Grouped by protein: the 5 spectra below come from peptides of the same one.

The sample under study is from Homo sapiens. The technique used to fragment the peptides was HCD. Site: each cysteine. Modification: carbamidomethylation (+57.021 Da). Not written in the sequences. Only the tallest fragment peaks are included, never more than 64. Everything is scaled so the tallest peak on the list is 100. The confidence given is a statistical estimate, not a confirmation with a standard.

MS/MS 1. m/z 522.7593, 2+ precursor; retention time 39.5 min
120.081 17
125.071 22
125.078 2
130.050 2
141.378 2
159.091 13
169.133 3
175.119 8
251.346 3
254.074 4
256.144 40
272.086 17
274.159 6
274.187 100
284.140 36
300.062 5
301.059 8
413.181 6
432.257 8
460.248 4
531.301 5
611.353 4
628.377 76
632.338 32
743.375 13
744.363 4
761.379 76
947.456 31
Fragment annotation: 175.119 is y1 +R | 274.187 is y2 +V | 460.248 is y4 +AD | 632.338 is y6 +TA | 761.379 is y7 +E | 947.456 is y8 +W | 284.140 is b2 +PW | 413.181 is b3 +E | 256.144 is a2 | 159.091 is Imm-W
Putative IDs:
- PWETAADVR 0.99

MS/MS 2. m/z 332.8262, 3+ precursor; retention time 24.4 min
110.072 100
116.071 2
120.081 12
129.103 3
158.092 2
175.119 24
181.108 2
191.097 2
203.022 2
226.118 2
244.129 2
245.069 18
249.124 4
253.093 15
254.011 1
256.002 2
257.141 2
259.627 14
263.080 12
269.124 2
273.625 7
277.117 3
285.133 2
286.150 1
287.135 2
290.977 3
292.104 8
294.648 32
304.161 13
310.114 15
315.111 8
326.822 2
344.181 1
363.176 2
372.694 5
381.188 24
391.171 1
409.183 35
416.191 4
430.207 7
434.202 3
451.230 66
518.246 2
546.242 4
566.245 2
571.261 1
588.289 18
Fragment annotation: 175.119 is y1 +R | 304.161 is y2 +E | 451.230 is y3 +F | 226.118 is y3²⁺ | 588.289 is y4 +H | 294.648 is y4²⁺ | 344.181 is y5²⁺ +V | 372.694 is y6²⁺ +G | 430.207 is y7²⁺ +D | 253.093 is b2 +HD | 310.114 is b3 +G | 409.183 is b4 +V | 546.242 is b5 +H | 273.625 is b5²⁺ | 158.092 is y1-NH3 | 286.150 is y2-H2O | 287.135 is y2-NH3 | 434.202 is y3-NH3 | 571.261 is y4-NH3 | 292.104 is b3-H2O | 391.171 is b4-H2O | 381.188 is a4 | 518.246 is a5 | 326.822 is precursor-H2O³⁺ | 249.124 is internal FE-CO | 257.141 is internal HF-CO | 277.117 is internal FE | 285.133 is internal HF | 110.072 is Imm-H | 120.081 is Imm-F
Putative IDs:
- HDGVHFER 0.99

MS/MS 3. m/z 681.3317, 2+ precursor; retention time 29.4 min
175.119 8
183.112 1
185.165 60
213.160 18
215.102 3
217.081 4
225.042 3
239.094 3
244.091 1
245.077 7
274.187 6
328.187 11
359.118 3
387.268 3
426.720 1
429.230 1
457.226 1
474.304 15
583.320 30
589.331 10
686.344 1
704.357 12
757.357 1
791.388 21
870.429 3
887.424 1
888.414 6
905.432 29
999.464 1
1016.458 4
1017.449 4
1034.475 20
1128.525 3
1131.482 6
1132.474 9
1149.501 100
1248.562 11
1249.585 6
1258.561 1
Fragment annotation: 175.119 is y1 +R | 274.187 is y2 +V | 387.268 is y3 +I | 474.304 is y4 +S | 589.331 is y5 +D | 704.357 is y6 +D | 791.388 is y7 +S | 905.432 is y8 +N | 1034.475 is y9 +E | 1149.501 is y10 +D | 1248.562 is y11 +V | 213.160 is b2 +IV | 328.187 is b3 +D | 457.226 is b4 +E | 686.344 is y6-H2O | 887.424 is y8-H2O | 1016.458 is y9-H2O | 1017.449 is y9-NH3 | 1131.482 is y10-H2O | 1132.474 is y10-NH3 | 185.165 is a2 | 215.102 is internal VD | 217.081 is internal DE-CO | 244.091 is internal EN | 245.077 is internal DE | 359.118 is internal DEN
Putative IDs:
- IVDENSDDSIVR 0.99

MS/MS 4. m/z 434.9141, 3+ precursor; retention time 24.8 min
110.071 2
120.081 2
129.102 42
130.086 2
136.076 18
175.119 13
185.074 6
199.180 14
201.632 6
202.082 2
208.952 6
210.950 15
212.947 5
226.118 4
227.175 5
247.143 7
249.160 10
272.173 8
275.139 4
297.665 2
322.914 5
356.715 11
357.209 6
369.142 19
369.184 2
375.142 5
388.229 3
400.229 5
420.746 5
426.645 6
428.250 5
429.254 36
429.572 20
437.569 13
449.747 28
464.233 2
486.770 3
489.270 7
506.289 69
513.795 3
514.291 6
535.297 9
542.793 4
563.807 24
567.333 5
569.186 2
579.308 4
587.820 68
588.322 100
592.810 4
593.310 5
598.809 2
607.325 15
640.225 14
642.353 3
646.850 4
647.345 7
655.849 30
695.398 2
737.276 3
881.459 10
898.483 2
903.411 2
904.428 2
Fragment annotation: 175.119 is y1 +R | 272.173 is y2 +P | 356.715 is y6²⁺ | 898.483 is y8 +GE | 449.747 is y8²⁺ | 506.289 is y9²⁺ +L | 587.820 is y10²⁺ +Y | 567.333 is y5-NH3 | 695.398 is y6-NH3 | 881.459 is y8-NH3 | 579.308 is y10-NH3²⁺ | 275.139 is b2-NH3 | 388.229 is b3-NH3 | 136.076 is Imm-Y
Putative IDs:
- KYLGEQGVRPR 0.99

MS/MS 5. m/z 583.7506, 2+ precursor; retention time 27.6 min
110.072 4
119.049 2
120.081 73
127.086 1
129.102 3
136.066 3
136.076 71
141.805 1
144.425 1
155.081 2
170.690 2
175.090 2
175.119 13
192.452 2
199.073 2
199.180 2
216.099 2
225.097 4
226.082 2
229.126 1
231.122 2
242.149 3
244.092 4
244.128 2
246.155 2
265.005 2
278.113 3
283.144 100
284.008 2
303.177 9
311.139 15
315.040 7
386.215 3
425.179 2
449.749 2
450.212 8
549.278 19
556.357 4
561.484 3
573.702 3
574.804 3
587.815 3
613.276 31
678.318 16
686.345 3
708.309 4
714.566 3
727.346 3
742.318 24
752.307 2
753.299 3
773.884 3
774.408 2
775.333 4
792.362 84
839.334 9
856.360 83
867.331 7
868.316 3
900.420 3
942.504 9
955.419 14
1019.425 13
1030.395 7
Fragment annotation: 175.119 is y1 +R | 303.177 is y2 +Q | 450.212 is y3 +M[+15.9949] | 613.276 is y4 +Y | 742.318 is y5 +E | 856.360 is y6 +N | 1019.425 is y7 +Y | 311.139 is b2 +FY | 425.179 is b3 +N | 386.215 is y3-CH4SO | 549.278 is y4-CH4SO | 678.318 is y5-CH4SO | 792.362 is y6-CH4SO | 839.334 is y6-NH3 | 283.144 is a2 | 216.099 is internal NE-CO | 226.082 is internal NE-H2O | 244.092 is internal NE | 278.113 is internal YN | 120.081 is Imm-F | 136.076 is Imm-Y
Putative IDs:
- FYNEYM[+15.9949]QR 0.99

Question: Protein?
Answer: Phosphoethanolamine/phosphocholine phosphatase (PHOSPHO1, Q8TCT1).

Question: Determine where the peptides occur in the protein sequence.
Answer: IVDENSDDSIVR (37-48), FYNEYMQR (67-74), KYLGEQGVRPR (77-87), HDGVHFER (190-197), PWETAADVR (249-257).

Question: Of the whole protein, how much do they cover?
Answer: 48 of 267 residues (18%).